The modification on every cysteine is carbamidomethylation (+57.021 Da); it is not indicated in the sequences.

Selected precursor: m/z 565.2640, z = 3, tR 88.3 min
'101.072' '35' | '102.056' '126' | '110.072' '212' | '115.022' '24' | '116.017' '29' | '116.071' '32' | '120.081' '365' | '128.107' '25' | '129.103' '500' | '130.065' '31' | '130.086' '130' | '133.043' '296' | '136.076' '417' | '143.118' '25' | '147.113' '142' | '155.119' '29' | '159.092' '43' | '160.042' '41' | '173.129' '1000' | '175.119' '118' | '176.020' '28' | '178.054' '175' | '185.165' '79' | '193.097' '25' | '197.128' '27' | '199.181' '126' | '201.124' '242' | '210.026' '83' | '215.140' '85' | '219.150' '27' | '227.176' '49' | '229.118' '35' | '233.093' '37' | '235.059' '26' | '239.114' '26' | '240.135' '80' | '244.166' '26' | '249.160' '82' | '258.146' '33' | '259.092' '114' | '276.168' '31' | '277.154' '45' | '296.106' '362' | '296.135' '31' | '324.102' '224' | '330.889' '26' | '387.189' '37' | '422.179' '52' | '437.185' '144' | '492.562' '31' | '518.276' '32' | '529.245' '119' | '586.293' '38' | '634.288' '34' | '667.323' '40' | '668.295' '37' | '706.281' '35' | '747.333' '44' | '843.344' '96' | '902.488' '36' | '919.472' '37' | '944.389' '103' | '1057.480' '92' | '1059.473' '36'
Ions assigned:
706.281  y6
843.344  y7 +H
422.179  y7²⁺
944.389  y8 +T
1057.480  y9 +I
529.245  y9²⁺
667.323  y11²⁺ +YI
747.333  y12²⁺ +C
201.124  b2 +SL
259.092  y2-H2O
387.189  y3-H2O
173.129  a2
296.135  internal THG
437.185  internal LCY
102.056  immonium E
110.072  immonium H
133.043  immonium C(cam)
136.076  immonium Y
Possible identities:
1. SLCYIITHGDEKEE: probable
Calculated monoisotopic mass: 1692.7665 Da
Mass error: +2.2 ppm
Explained intensity: 47%
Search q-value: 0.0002
Neutral mass: 1692.770 Da

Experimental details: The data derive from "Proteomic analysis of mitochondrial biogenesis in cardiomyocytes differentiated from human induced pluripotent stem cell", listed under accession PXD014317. The study's record names Homo sapiens and Mus musculus. Conditions of this sample: material: iPSC-derived cardiomyocytes; time: day 17 of differentiation; extract: mitochondria-enriched protein extract. Digestion of the proteins employed trypsin. Tandem mass spectra were obtained on Q Exactive.